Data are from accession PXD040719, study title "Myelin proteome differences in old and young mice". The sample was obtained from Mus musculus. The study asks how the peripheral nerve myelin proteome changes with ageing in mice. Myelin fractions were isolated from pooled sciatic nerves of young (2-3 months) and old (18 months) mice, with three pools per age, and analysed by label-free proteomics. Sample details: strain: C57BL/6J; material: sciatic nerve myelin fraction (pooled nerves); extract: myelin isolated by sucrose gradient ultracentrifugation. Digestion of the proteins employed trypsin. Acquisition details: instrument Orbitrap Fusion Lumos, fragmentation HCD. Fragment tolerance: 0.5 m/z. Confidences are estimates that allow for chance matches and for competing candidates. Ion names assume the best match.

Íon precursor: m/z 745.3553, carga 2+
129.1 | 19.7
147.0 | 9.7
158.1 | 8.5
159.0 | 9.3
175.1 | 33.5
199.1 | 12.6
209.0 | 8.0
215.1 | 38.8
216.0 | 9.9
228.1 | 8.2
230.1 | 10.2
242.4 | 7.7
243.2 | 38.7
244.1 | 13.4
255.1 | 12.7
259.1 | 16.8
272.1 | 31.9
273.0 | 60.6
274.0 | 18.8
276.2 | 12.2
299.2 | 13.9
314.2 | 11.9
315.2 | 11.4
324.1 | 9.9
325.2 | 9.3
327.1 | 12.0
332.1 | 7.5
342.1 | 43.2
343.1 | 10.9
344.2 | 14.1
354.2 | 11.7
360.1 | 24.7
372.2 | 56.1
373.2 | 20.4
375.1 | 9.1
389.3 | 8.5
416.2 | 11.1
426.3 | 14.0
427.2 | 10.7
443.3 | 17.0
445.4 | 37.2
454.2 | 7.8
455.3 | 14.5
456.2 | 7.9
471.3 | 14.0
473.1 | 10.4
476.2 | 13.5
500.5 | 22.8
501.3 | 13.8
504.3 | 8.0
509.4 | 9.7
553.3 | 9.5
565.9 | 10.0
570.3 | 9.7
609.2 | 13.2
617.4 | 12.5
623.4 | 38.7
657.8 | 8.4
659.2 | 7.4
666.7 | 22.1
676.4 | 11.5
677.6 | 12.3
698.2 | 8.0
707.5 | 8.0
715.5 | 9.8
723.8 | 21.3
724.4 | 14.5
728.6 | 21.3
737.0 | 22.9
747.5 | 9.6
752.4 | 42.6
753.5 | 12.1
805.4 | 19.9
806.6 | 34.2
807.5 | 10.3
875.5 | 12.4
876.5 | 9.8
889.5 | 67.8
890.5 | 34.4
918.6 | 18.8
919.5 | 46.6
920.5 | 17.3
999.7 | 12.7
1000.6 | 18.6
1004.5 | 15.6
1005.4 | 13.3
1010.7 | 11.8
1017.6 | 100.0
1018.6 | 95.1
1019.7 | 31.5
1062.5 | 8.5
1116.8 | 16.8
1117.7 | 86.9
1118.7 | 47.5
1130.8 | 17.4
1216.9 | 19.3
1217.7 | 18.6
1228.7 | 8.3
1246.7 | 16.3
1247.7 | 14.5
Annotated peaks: {"175.1": "y1", "276.2": "y2", "389.3": "y3", "476.2": "y4", "623.4": "y5", "752.4": "y6", "889.5": "y7", "445.4": "y7++", "1017.6": "y8", "509.4": "y8++", "565.9": "y9++", "159.0": "b1", "273.0": "b2", "360.1": "b3", "473.1": "b4", "158.1": "y1-NH3", "372.2": "y3-NH3", "255.1": "b2-H2O", "342.1": "b3-H2O", "455.3": "b4-H2O", "332.1": "a3", "373.2": "y3-NH3 isotope", "753.5": "y6 isotope", "890.5": "y7 isotope"}
Ranking:
1. [Carbamyl]-DNSIQHEFSLTR (prob. 85%)
PTMs: carbamylation on the N-terminus | Protein: Thy-1 membrane glycoprotein (Thy1, P01831) | Measured neutral mass: 1488.696 Da | Order not fixed by the main ion series: none